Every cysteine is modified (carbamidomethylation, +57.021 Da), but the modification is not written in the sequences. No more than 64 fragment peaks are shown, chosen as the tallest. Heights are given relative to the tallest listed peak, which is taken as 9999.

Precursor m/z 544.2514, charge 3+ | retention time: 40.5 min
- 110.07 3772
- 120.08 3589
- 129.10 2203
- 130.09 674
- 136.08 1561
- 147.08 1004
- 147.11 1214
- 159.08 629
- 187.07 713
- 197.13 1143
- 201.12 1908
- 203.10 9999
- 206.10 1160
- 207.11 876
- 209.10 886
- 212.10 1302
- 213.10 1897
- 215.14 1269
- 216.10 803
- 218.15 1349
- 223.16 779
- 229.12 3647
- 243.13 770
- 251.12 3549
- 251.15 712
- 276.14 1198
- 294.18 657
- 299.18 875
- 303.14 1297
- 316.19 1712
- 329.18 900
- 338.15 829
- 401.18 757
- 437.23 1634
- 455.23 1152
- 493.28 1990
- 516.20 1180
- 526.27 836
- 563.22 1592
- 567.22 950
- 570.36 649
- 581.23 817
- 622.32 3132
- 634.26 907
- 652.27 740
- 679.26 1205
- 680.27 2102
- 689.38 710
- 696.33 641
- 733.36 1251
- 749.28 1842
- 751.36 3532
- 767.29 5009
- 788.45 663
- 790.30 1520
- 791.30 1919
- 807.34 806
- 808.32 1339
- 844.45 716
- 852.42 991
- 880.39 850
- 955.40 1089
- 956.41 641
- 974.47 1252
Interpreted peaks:
147.11 → y1 +K
218.15 → y2 +A
493.28 → y4 +FQ
622.32 → y5 +E
751.36 → y6 +E
338.15 → b3 +EAH
581.23 → b5 +QD
652.27 → b6 +A
767.29 → b7 +D
880.39 → b8 +L
129.10 → y1-H2O
130.09 → y1-NH3
201.12 → y2-NH3
329.18 → y3-NH3
733.36 → y6-H2O
563.22 → b5-H2O
634.26 → b6-H2O
749.28 → b7-H2O
110.07 → immonium H
120.08 → immonium F
Best candidate: EAHQDADLEEFQAK
Est. probability: 99%
Competing matches: none
Elemental formula: C69H103N19O27 | Calculated monoisotopic mass: 1629.7271 Da | Explained intensity: 38% | Source protein: Endoplasmic reticulum chaperone BIP (hspa5, Q7SZD3) | Protein positions: 604-617 | Neutral mass: 1629.732 Da | Specificity: one end was not made by the enzyme | Order not shown by the fragments: E1-H3, Q4-D5, F11-Q12

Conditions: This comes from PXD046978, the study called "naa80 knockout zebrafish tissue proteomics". Species of origin: Danio rerio. Tissue lysis in NP-40 buffer, reduction/alkylation, protein aggregation capture on magnetic beads, trypsin/LysC digestion, C18 desalting; nanoLC 50 cm C18, 195 min gradient, Orbitrap Exploris 480 DDA Top15 HCD. Experimental condition: material: gut; genotype: wild type. Digestion: trypsin. MS2 spectra: HCD, acquired on Orbitrap Exploris 480.